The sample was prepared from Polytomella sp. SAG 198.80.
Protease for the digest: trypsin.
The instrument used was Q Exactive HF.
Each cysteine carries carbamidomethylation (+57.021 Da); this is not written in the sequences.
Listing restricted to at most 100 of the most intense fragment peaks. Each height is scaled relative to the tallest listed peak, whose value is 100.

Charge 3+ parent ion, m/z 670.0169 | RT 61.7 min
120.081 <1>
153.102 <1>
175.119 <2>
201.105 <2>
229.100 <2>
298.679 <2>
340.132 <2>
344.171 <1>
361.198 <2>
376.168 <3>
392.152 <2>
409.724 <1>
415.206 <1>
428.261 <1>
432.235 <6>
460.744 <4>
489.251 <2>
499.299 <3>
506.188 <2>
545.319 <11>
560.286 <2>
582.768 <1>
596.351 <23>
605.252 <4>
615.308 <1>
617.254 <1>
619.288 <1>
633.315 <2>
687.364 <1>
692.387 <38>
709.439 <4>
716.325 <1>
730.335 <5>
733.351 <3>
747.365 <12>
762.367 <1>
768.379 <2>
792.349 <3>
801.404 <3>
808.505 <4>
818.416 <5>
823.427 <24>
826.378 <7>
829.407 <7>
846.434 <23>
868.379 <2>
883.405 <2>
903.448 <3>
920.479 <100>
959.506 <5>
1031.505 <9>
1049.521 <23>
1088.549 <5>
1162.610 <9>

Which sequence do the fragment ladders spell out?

The 3+ precursor ion, m/z 670.0169, has neutral mass 2007.029 Da.

y series, read from the C-terminus, beginning at water plus a proton (19.018):
y1 175.119: +156.101 = R
y2 361.198: +186.079 = W
y3 432.235: +71.037 = A
y4 545.319: +113.084 = L/I
y5 692.387: +147.068 = F
y6 823.427: +131.040 = M
y7 920.479: +97.052 = P
y8 1049.521: +129.042 = E
y9 1162.610: +113.089 = L/I
From the final y ion to the whole peptide (MH+): 845.43 = unidentified residues

b ladder from the N-terminus, baseline proton = 1.007:
b? 747.365: +746.358 = unidentified residues
b? 846.434: +99.069 = V

From these steps alone: <gap 746.358>VLEPMFLAWR. L is written for L/I.

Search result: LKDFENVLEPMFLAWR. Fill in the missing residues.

LKDFEN weighs 746.360, for the gap of 746.358.
Peptide mass: 2007.029 Da (calculated).

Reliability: 99%
Marked peaks: imm(F) at 120.081, y1 at 175.119, internal PM-CO at 201.105, internal PM at 229.100, y2-NH3 at 344.171, y2 at 361.198, internal PMF at 376.168, y3-NH3 at 415.206, y3 at 432.235, y7²⁺ at 460.744, internal PMFL at 489.251, internal DFEN at 506.188, y4 at 545.319, internal PMFLA at 560.286, b5-H2O at 615.308, y5 at 692.387, b6-NH3 at 730.335, b6 at 747.365, y6 at 823.427, b7-NH3 at 829.407, b7 at 846.434, y7-NH3 at 903.448, y7 at 920.479, y8-H2O at 1031.505, y8 at 1049.521, y9 at 1162.610